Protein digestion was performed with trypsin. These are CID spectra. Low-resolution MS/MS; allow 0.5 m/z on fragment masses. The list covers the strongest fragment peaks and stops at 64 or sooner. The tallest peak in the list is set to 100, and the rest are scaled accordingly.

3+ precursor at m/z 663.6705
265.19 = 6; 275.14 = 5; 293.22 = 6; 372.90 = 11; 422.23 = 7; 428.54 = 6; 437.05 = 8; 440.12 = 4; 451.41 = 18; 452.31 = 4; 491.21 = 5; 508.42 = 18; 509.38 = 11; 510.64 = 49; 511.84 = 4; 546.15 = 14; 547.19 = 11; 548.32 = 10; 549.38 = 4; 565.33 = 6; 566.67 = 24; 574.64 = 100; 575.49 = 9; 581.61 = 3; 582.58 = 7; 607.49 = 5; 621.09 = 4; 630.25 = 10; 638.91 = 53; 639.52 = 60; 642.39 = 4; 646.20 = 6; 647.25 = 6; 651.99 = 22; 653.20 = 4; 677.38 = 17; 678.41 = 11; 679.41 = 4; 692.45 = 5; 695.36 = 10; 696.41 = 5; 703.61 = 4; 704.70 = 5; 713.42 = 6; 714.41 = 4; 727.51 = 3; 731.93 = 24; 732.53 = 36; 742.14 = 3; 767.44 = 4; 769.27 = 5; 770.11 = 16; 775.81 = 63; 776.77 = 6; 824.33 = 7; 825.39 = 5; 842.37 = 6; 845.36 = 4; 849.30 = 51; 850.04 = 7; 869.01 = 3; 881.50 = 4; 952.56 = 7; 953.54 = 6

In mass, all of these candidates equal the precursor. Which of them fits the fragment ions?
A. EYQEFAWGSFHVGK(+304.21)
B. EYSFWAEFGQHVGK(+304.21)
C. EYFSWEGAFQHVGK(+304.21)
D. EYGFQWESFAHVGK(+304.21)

Choose C, EYFSWEGAFQHVGK(+304.21). b and y ions matched to peaks: 8 for A, 11 for B, 17 for C and 7 for D.

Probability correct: 0.99
Peak identities: 574.64 y8(2+), 775.81 y11(2+), 638.91 y9(2+), 849.30 y12(2+), 510.64 y6(2+), 731.93 y10(2+), 566.67 y12(3+), 508.42 y2, 451.41 y1, 770.11 b13(2+), 546.15 y7(2+), 372.90 y4(2+), 695.36 b5-18, 437.05 y5(2+), 824.33 b6-18, 842.37 b6, 265.19 a2, 713.42 b5, 293.22 b2, 275.14 b2-18, 696.41 b5-18+i, 607.49 y3, 452.31 y1+i, 440.12 b3